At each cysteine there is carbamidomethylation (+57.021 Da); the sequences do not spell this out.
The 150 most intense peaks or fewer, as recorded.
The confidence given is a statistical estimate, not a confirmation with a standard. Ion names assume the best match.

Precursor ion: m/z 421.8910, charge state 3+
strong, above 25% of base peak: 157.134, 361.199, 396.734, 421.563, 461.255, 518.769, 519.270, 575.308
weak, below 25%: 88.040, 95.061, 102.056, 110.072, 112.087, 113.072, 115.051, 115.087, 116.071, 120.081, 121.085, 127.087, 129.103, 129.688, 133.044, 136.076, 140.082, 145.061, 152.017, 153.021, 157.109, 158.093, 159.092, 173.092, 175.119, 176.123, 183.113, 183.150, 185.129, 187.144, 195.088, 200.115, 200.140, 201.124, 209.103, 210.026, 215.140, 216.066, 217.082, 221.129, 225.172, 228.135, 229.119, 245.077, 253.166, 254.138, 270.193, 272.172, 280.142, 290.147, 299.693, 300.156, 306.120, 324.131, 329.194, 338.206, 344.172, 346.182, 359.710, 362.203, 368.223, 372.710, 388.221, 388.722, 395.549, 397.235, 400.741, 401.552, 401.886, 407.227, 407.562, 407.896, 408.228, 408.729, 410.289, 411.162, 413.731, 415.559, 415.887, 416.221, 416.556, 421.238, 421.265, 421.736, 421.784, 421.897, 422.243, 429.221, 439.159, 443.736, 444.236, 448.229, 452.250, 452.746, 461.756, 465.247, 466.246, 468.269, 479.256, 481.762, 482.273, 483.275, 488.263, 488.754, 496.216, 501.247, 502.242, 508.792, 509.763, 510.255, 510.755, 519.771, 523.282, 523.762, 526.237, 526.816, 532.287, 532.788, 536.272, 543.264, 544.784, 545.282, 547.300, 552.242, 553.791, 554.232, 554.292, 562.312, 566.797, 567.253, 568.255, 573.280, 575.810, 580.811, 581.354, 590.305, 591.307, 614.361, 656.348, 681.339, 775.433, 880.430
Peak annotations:
mz,ion
175.119,y1 +R
272.172,y2 +P
329.194,y3 +G
299.693,y5++ +LR
368.223,y6++ +H
396.734,y7++ +G
461.255,y8++ +E
518.769,y9++ +D
346.182,y9+++
575.308,y10++ +I
115.051,b1 +[Carbamyl]-A
228.135,b2 +I
545.282,b10++
157.109,y1-H2O
158.093,y1-NH3
468.269,y4-NH3
581.354,y5-NH3
359.710,y6-NH3++
775.433,y7-NH3
388.221,y7-NH3++
452.250,y8-H2O++
452.746,y8-NH3++
509.763,y9-H2O++
510.255,y9-NH3++
566.797,y10-NH3++
536.272,b10-H2O++
200.140,a2
415.887,p-H2O+++
195.088,GH internal
201.124,ID-CO internal
217.082,DE-CO internal
229.119,ID internal
245.077,DE internal
270.193,LR internal
306.120,EGH-H2O internal
324.131,EGH internal
439.159,DEGH internal
88.040,immonium D
102.056,immonium E
110.072,immonium H
112.087,immonium R-NH3
176.123,y1 iso1
388.722,y7-NH3++ iso1
397.235,y7++ iso1
416.221,p-H2O+++ iso1
416.556,p-H2O+++ iso2
461.756,y8++ iso1
510.755,y9-NH3++ iso1
519.270,y9++ iso1
519.771,y9++ iso2
575.810,y10++ iso1
Sequence: [Carbamyl]-AIDEGHLRGPR - good
Formula: C52H86N20O17 | Share of listed intensity explained: 51% | Species: Candidatus Nitrospira | Measured neutral mass: 1262.651 Da | Residues whose order the peaks leave open: L7-R8

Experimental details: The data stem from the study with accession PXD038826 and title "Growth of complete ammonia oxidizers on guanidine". The biological material was derived from Candidatus Nitrospira inopinata. The protease here was trypsin. Instrument used: Q Exactive HF. Fragmentation used: HCD.